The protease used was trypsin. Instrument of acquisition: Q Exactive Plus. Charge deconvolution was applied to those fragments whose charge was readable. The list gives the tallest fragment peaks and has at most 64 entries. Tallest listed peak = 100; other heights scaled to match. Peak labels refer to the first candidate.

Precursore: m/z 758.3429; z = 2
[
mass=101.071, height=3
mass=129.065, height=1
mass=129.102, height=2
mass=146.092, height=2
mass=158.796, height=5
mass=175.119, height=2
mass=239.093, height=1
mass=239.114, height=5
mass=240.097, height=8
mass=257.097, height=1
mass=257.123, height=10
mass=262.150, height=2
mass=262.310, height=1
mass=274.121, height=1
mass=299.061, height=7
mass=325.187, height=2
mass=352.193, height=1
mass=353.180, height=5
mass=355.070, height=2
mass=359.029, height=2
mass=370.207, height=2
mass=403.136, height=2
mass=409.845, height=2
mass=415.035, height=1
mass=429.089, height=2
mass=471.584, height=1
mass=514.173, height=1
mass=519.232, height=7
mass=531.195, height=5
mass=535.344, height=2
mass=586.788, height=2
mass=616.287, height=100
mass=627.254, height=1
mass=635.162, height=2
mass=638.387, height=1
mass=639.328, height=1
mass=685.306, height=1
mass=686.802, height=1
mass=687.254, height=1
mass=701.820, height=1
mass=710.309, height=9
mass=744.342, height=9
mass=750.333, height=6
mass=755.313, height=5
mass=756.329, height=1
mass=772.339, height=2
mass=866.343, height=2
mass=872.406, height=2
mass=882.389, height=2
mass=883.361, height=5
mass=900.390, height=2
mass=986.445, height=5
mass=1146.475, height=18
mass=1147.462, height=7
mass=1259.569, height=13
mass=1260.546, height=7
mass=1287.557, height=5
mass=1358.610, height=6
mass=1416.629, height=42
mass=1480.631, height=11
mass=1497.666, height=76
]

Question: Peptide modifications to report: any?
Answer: Yes, carbamidomethylation on C4 and carbamidomethylation on C10.

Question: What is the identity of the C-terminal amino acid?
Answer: That is arginine (R).

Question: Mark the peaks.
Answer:
- y1, 175.119
- y2, 262.150
- y4, 519.232
- y5, 616.287
- y6, 744.342
- y7, 872.406
- y8, 986.445
- y9, 1146.475
- y10, 1259.569
- b2, 257.123
- b3, 370.207
- b6, 772.339
- b7, 900.390
- y11-18^2, 685.306
- b2-18, 239.114
- b2-17, 240.097
- b3-18, 352.193
- b3-17, 353.180
- b5-17, 627.254
- b6-17, 755.313
- b7-18, 882.389
- b7-17, 883.361
- a1, 101.071
- internal IC[Carbamidomethyl], 274.121
- internal C[Carbamidomethyl]NQ, 403.136
- internal C[Carbamidomethyl]NQQ, 531.195

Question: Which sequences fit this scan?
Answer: QQIC[Carbamidomethyl]NQQPPC[Carbamidomethyl]SR, 0.99

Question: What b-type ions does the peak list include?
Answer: b2, b3, b6 and b7.

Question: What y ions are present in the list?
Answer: y1, y2, y4, y5, y6, y7, y8, y9 and y10.